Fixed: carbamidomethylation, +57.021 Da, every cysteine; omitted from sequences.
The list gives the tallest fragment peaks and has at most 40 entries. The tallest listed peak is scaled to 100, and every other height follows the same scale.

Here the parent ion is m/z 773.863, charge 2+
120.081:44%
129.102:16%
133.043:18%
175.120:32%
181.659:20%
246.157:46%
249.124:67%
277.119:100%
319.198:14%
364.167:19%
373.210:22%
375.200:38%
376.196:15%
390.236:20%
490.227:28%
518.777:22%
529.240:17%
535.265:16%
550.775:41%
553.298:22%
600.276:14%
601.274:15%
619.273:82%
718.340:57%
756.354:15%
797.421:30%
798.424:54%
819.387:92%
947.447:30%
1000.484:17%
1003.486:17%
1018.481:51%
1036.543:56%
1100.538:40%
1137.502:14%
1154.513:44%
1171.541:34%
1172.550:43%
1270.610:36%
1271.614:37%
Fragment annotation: y1 = 175.120; y2 = 246.157; y3 = 375.200; y4 = 490.227; y5 = 619.273; y6 = 718.340; y7 = 819.387; y8 = 947.447; y9 = 1018.481; y10 = 1171.541; y11 = 1270.610; b2 = 277.119; b4 = 529.240; b5 = 600.276; b10-H2O = 1154.513; a2 = 249.124; imm F = 120.081; y10 iso1 = 1172.550; y11 iso1 = 1271.614
Putative peptide: FEVH[+15.9949]AQTVEDEAR (fairly high)
Formula: C65H99N19O25; Intensity explained: 64%; Backbone bonds with an ion: 11 of 12; Order not fixed by the main ion series: F1-E2

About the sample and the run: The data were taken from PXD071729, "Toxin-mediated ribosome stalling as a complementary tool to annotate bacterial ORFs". The sample material stems from Mycobacterium tuberculosis H37Rv. The digest was prepared with trypsin. The experiment used Orbitrap Eclipse as its mass spectrometer.